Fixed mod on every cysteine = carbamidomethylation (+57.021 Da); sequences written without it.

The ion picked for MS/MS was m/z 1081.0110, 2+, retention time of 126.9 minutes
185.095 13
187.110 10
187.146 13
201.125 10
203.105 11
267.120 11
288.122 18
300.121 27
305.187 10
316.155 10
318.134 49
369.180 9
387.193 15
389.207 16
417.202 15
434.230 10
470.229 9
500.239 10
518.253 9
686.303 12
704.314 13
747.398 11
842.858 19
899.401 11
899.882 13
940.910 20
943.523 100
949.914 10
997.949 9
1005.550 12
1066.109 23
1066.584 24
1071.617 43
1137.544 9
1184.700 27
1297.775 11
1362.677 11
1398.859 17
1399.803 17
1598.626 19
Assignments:
- a2, 267.120
- y12, 1362.677
Best match: YMEFDLNNEGEIDLMSLK
Conf.: weak, 60%
Precursor neutral mass: 2160.007 Da

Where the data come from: Organism of origin: Homo sapiens. Experimental condition: strain: HK-2; material: cells; treatment: sodium oxalate. The protein sample was treated with trypsin for digestion. Run on Q Exactive, fragmented with HCD.